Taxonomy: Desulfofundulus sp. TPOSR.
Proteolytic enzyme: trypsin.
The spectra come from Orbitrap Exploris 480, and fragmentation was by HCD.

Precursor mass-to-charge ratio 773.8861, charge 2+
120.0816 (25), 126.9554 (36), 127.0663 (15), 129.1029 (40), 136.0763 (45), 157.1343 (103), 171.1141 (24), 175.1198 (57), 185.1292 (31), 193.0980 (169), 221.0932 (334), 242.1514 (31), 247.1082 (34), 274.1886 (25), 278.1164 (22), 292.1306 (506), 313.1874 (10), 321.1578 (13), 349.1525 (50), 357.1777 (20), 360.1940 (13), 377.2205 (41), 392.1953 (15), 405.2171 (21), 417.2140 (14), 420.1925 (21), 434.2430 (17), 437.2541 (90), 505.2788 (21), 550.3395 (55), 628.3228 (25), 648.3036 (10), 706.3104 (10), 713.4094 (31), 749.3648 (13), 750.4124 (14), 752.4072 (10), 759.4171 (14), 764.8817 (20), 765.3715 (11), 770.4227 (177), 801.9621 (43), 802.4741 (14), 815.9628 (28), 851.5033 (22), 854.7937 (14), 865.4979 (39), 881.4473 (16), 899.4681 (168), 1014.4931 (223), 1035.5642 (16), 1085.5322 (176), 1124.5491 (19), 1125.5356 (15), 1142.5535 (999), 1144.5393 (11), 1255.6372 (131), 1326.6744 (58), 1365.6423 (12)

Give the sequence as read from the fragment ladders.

The 2+ precursor ion, m/z 773.8861, has neutral mass 1545.758 Da.

y ladder from the C-terminus, baseline water + proton = 19.018:
y1 175.1198: +156.1020 = R
y2 274.1886: +99.0688 = V
y3 437.2541: +163.0655 = Y
y4 550.3395: +113.0854 = L/I
y6 770.4227: +220.0832 = tentatively G + Y, order unknown
y7 899.4681: +129.0454 = E
y8 1014.4931: +115.0250 = D
y9 1085.5322: +71.0391 = A
y10 1142.5535: +57.0213 = G
y11 1255.6372: +113.0837 = L/I
y12 1326.6744: +71.0372 = A
Step from the last y ion to MH+: 220.09 = tentatively G + Y, order unknown

b series, read from the N-terminus, starting from a proton (1.007):
b2 221.0932: +220.0859 = tentatively G + Y, order unknown
b3 292.1306: +71.0374 = A
b4 405.2171: +113.0865 = L/I
b 648.3036: +243.0865 = tentatively D + Q, or E + N, or G + W, order unknown

Putting the steps together: [220.0859 Da]ALGADE[220.0832 Da]LYVR. This is not a full sequence. Leu and Ile weigh the same, so both are written L.

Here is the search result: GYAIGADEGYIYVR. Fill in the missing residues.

220.0859: GY, 220.085 by calculation
220.0832: GY, 220.085 by calculation
Its calculated mass is 1545.746 Da, and the precursor gives 1545.758.

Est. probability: 99%
Fragment ions: 175.12 is y1 | 274.19 is y2 | 437.25 is y3 | 550.34 is y4 | 770.42 is y6 | 899.47 is y7 | 1014.49 is y8 | 1085.53 is y9 | 1142.55 is y10 | 1255.64 is y11 | 628.32 is y11 2+ | 1326.67 is y12 | 221.09 is b2 | 292.13 is b3 | 405.22 is b4 | 648.30 is b7 | 1124.55 is y10-H2O | 1125.54 is y10-NH3 | 193.10 is a2 | 377.22 is a4 | 764.88 is precursor-H2O 2+ | 765.37 is precursor-NH3 2+ | 157.13 is AI-CO internal | 171.11 is IG internal | 185.13 is AI internal | 242.15 is AIG internal | 313.19 is AIGA internal | 357.18 is IGAD internal | 136.08 is imm Y